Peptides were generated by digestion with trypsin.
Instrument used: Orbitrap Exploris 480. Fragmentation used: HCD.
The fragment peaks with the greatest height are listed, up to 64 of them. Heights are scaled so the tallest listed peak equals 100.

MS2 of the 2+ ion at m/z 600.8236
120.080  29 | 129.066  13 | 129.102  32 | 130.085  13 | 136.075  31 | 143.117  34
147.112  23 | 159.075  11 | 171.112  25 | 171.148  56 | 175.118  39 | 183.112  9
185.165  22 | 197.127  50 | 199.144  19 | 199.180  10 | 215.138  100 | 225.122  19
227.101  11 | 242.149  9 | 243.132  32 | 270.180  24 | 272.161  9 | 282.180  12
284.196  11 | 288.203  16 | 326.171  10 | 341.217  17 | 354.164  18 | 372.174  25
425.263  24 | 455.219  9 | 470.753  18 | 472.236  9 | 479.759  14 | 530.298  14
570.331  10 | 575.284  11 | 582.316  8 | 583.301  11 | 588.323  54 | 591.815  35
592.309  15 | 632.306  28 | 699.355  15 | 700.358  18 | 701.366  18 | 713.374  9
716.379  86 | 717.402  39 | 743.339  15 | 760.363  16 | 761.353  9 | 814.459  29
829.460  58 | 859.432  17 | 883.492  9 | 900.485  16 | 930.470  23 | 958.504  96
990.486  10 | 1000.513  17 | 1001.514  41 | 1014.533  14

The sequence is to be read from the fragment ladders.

With a charge of 2+, the precursor at m/z 600.8236 amounts to 1199.633 Da as a neutral molecule.

We read the y series from the C-terminus, starting from water plus a proton (19.018):
y1 175.118: +156.100 = R
y2 288.203: +113.085 = L/I
y3 425.263: +137.060 = H
y4 588.323: +163.060 = Y
y5 716.379: +128.056 = Q
y6 829.460: +113.081 = L/I
y7 958.504: +129.044 = E
From the last y ion to the whole peptide (MH+): 242.14 = a gap, perhaps E + L/I, or K + N

Take a proton (1.007) as the start and read the b series from the N-terminus:
b2 243.132: +242.125 = a gap, perhaps E + L/I, or K + N
b3 372.174: +129.042 = E

So far the sequence reads <242.125>ELQYHLR, with masses in place of the unread parts. Mass does not tell L from I, so L stands for either.

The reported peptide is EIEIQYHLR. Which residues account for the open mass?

242.125 = EI (calculated 242.127)
The peptide's calculated mass is 1199.630 Da.

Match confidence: 99%
Peaks accounted for: a2 = 215.138; y7 = 958.504; y5 = 716.379; y6 = 829.460; y4 = 588.323; y1 = 175.118; p-H2O^2+ = 591.815; b2 = 243.132; Y immonium = 136.075; b3 = 372.174; y3 = 425.263; b2-H2O = 225.122; b3-H2O = 354.164; y7-H2O^2+ = 470.753; y2 = 288.203; p-NH3^2+ = 592.309; y5-NH3 = 699.355; y7^2+ = 479.759; IQ internal = 242.149